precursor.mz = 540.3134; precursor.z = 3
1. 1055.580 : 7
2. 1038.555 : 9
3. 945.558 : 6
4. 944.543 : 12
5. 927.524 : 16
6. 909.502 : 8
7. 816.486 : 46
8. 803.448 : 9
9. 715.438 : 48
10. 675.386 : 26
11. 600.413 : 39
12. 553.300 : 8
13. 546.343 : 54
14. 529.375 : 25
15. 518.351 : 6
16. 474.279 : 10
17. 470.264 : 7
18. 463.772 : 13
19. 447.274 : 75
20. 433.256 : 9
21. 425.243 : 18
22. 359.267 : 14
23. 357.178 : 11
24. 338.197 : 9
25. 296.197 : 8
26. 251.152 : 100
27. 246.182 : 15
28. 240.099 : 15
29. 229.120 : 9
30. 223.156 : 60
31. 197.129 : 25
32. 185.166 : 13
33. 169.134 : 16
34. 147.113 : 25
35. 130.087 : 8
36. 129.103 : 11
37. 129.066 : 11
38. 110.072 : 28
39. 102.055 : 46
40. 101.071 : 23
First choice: HIPVVEQTDAGLLVK [confident]
Modified residues: none | Matched intensity: 91% | Bonds covered: 11 of 14 | Neutral mass: 1617.918 Da | Residues the ladder does not order: H1-I2, P3-V4, G11-L12
Explained peaks:
147.11: y1 +K
246.18: y2 +V
359.27: y3 +L
529.38: y5 +GL
600.41: y6 +A
715.44: y7 +D
816.49: y8 +T
944.54: y9 +Q
251.15: b2 +HI
447.27: b4 +PV
546.34: b5 +V
675.39: b6 +E
338.20: b6^2
803.45: b7 +Q
129.10: y1-H2O
130.09: y1-NH3
927.52: y9-NH3
463.77: y9-H2O^2
1055.58: y10-H2O
223.16: a2
518.35: a5
129.07: int(AG)
169.13: int(PV-CO)
197.13: int(PV)
229.12: int(VE)
296.20: int(PVV)
357.18: int(VEQ)
425.24: int(PVVE)
553.30: int(PVVEQ)
101.07: imm Q
102.06: imm E
110.07: imm H

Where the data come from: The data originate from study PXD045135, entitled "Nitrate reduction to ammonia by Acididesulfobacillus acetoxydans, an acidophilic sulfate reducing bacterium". Taxonomy: Acididesulfobacillus acetoxydans. The digesting enzyme was trypsin. The measurements used Orbitrap Exploris 480 as the mass spectrometer and HCD for fragmentation.